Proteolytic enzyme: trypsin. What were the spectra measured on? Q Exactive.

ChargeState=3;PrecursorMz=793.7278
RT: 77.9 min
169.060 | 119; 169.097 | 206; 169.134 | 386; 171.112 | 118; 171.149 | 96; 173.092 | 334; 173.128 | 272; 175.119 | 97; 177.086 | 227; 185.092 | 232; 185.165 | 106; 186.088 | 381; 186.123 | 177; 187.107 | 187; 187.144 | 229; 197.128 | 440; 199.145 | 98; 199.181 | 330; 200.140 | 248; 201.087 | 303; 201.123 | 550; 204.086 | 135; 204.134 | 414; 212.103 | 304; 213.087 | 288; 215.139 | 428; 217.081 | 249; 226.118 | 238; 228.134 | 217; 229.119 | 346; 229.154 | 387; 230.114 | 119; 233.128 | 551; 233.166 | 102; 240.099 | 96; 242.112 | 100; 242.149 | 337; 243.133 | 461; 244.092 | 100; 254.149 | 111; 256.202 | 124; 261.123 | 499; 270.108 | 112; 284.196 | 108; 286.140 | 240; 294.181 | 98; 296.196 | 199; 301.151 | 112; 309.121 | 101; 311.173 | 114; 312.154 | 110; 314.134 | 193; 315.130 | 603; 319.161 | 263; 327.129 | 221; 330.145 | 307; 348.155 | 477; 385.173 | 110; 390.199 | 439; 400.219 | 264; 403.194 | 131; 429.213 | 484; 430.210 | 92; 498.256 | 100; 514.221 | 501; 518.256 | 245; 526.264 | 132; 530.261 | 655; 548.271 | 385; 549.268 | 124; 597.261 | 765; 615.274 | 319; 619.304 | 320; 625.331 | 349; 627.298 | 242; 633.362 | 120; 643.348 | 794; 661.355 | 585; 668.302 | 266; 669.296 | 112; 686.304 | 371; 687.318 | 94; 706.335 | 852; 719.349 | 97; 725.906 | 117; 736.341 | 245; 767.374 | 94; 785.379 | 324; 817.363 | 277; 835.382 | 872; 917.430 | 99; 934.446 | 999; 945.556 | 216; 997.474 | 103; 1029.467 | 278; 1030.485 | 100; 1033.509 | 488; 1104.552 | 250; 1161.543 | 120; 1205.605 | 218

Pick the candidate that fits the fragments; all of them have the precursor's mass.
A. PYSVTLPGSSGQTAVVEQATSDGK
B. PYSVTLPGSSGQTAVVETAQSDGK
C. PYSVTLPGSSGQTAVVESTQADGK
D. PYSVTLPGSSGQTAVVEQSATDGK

C, sequence PYSVTLPGSSGQTAVVESTQADGK. The b and y ion matches total 12 for A, 12 for B, 15 for C and 12 for D.

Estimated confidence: high, 99%
What each peak is: 204.134 y2+ | 319.161 y3+ | 390.199 y4+ | 518.256 y5+ | 619.304 y6+ | 706.335 y7+ | 835.382 y8+ | 934.446 y9+ | 1033.509 y10+ | 1104.552 y11+ | 1205.605 y12+ | 261.123 b2+ | 348.155 b3+ | 548.271 b5+ | 661.355 b6+ | 186.123 y2-H2O+ | 187.107 y2-NH3+ | 301.151 y3-H2O+ | 817.363 y8-H2O+ | 330.145 b3-H2O+ | 429.213 b4-H2O+ | 530.261 b5-H2O+ | 643.348 b6-H2O+ | 233.128 a2+ | 633.362 a6+ | 242.112 int(PGS) | 244.092 int(ADG) | 315.130 int(QAD) | 400.219 int(QTAV)